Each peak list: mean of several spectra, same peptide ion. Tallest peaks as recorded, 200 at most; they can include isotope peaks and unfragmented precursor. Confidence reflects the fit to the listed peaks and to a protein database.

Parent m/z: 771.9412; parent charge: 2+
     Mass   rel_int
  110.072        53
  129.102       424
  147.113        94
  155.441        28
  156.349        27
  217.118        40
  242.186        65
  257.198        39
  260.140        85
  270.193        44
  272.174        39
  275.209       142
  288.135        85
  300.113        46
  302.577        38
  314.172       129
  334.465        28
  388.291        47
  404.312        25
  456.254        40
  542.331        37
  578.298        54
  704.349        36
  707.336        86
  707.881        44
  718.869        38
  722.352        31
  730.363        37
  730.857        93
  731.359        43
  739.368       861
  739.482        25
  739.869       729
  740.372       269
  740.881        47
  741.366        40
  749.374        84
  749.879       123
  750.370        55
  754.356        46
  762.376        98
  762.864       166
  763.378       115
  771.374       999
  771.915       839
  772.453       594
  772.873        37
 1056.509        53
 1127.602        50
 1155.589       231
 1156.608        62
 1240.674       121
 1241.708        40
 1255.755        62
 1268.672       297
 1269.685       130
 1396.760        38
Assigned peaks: y1 +K = 147.11 | y2 +K = 275.21 | y3 +I = 388.29 | y12 = 1255.76 | b2 +TW = 288.14 | b10 = 1056.51 | b11 +V = 1155.59 | b11++ = 578.30 | b12 +I = 1268.67 | b13 +K = 1396.76 | y1-H2O = 129.10 | y2-H2O = 257.20 | y7-NH3 = 739.48 | a2 = 260.14 | a11 = 1127.60 | a12 = 1240.67 | b11 M+1 = 1156.61 | b12 M+1 = 1269.69
Call: TWTGQGRTPAVIKK
Confidence: 90%
Molecular formula: C69H115N21O19
Theoretical neutral mass: 1541.8678 Da
Explained intensity: 25%
Backbone bonds with an ion: 5 of 13
Protein match: DNA-binding protein H-NS (hns, P0ACF8)
Protein positions: 108-121
Stretches of unproven order: T1-W2, T3-A10

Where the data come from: The sample originates from Escherichia coli. The fragments were produced by HCD.